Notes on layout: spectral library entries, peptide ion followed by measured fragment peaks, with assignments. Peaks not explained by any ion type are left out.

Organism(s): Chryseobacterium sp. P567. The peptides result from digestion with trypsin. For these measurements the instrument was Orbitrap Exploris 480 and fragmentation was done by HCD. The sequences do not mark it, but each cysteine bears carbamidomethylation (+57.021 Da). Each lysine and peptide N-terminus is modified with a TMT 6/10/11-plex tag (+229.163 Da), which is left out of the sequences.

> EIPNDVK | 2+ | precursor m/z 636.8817
(914.549,1555) = y6
(897.484,571) = b6
(801.464,10000) = y5
(798.417,3722) = b5
(784.441,211) = y5-NH3
(783.452,261) = y5-H2O
(704.413,708) = y4
(687.386,183) = y4-NH3
(683.392,674) = b4
(628.369,825) = parent-NH3²⁺
(627.877,450) = parent-H2O²⁺
(590.370,781) = y3
(573.346,113) = y3-NH3
(569.349,191) = b3
(475.343,5161) = y2
(472.296,5775) = b2
(457.779,190) = y6²⁺
(444.301,2709) = a2
(426.199,326) = int(PNDV)
(401.237,447) = y5²⁺
(376.275,3766) = y1
(359.212,8856) = b1
(331.217,1544) = a1
(327.129,570) = int(PND)
(230.170,4732) = cleaved tag
(212.103,156) = int(PN)
Assignment confidence: very high

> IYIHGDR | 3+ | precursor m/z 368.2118
(760.374,480) = y6
(619.402,1861) = b3
(597.310,464) = y5
(591.407,688) = a3
(506.317,7456) = b2
(484.226,4024) = y4
(478.322,1055) = a2
(467.199,379) = y4-NH3
(380.689,126) = y6²⁺
(347.167,5341) = y3
(343.254,5593) = b1
(330.141,423) = y3-NH3
(329.157,101) = y3-H2O
(315.259,1581) = a1
(310.114,205) = int(HGD)
(290.145,228) = y2
(273.119,329) = y2-NH3
(242.617,3127) = y4²⁺
(230.170,2218) = cleaved tag
(195.088,526) = int(HG)
(175.119,3666) = y1
(173.055,117) = int(GD)
(167.093,101) = int(HG-CO)
(158.092,634) = y1-NH3
(136.076,3436) = Y immonium
(112.087,371) = R-NH3 immonium
(110.071,10000) = H immonium
Assignment confidence: very high